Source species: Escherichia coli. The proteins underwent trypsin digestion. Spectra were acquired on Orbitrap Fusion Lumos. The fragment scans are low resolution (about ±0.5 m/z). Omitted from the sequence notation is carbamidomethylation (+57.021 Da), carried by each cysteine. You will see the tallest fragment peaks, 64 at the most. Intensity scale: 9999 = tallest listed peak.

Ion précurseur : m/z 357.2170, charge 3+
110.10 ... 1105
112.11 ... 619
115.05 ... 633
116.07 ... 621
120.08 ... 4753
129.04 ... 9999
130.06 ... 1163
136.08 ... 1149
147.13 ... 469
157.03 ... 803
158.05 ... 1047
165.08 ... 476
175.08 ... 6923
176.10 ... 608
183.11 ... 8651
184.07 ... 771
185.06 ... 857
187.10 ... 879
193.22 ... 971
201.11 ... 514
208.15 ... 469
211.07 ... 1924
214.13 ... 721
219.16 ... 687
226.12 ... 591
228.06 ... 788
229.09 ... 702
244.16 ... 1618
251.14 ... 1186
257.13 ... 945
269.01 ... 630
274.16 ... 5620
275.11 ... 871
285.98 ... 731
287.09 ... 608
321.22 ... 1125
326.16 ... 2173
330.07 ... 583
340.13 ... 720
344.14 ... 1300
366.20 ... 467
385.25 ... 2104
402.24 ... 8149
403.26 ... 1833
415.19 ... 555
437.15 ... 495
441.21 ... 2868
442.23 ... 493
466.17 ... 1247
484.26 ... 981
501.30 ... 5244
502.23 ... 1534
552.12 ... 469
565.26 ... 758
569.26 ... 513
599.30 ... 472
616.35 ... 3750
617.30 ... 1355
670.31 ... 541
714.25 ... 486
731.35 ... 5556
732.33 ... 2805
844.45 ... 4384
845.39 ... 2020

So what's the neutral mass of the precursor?
1068.629 Da = 3 × (m/z − 1.00728).

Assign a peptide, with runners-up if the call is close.
KPLDDVKVR - 99%

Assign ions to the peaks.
{"y1-H2O+": 157.03, "y1-NH3+": 158.05, "y1+": 175.08, "b2-H2O+": 208.15, "b2+": 226.12, "y4++": 251.14, "y2-NH3+": 257.13, "y2+": 274.16, "b3-H2O+": 321.22, "b6-NH3++ or b6-H2O++": 326.16, "y6++": 366.20, "y3-NH3+": 385.25, "y3+": 402.24, "y3+ M+1": 403.26, "b4-NH3+": 437.15, "y4-NH3+": 484.26, "y4+": 501.30, "y4+ M+1": 502.23, "b5+": 569.26, "y5-NH3+": 599.30, "y5+": 616.35, "y5+ M+1": 617.30, "y6+": 731.35, "y6+ M+1": 732.33, "y7+": 844.45, "y7+ M+1": 845.39}

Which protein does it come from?
Dipeptide-binding protein (dppA, P23847), residues 302 to 310.

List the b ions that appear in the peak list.
b2 and b5.